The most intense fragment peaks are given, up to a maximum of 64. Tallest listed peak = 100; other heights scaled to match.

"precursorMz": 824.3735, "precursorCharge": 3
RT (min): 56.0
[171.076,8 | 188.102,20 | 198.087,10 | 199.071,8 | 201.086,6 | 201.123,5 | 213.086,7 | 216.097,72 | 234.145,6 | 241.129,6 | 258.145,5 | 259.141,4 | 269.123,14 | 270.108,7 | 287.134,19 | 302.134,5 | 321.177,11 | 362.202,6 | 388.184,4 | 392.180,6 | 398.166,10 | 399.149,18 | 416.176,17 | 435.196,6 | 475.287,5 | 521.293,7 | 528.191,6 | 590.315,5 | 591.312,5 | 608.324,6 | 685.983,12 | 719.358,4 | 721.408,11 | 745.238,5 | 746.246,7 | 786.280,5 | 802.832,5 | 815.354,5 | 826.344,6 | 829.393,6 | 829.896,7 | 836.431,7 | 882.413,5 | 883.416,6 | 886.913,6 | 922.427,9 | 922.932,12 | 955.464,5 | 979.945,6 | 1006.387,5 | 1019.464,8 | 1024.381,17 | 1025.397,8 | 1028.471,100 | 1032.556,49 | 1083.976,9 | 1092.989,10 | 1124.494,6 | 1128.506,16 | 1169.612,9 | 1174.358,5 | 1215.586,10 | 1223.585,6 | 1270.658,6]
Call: NTAEPDADEEETHPVDLSSLSSK, 0.99
Molecular formula: C101H159N27O45; Monoisotopic mass: 2470.0983 Da; Intensity explained: 76%; Source protein: Bromodomain-containing protein 9 (BRD9, Q9H8M2); Order taken from the database: N1-T2, P14-V15, S19-L20, S22-K23
Interpreted peaks:
1028.471: y19^2+
216.097: b2
1032.556: y10
188.102: a2
287.134: b3
399.149: b4-NH3
416.176: b4
1128.506: y21^2+
269.123: b3-H2O
922.932: y17^2+ iso1
321.177: y3
721.408: y7
398.166: b4-H2O
1092.989: y20^2+
198.087: b2-H2O
1169.612: y11
922.427: y17^2+
1083.976: y20-H2O^2+
199.071: b2-NH3
1019.464: y19-H2O^2+
213.086: int PD
521.293: y5
836.431: y8
829.896: y15^2+ iso1
270.108: b3-NH3
979.945: y18^2+
886.913: y16^2+
528.191: int PDADE
201.086: int AE
234.145: y2
608.324: y6
829.393: y15^2+
1270.658: y12
201.123: int LS
302.134: int TAE
590.315: y6-H2O
388.184: a4
259.141: a3

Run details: Sample species: Homo sapiens. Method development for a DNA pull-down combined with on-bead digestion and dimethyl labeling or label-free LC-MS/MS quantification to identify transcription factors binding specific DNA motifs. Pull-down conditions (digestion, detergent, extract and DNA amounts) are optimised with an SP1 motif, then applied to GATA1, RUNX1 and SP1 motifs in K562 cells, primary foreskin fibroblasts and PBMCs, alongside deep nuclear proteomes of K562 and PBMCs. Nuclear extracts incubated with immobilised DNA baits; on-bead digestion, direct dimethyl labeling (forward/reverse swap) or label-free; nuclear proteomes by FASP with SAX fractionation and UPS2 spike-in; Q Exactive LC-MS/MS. Sample conditions: strain: K562; treatment: none (nuclear proteome); extract: nuclear extract, FASP digest; method: label-free, SAX fractionation; fraction: SAX pH 3. These are HCD spectra.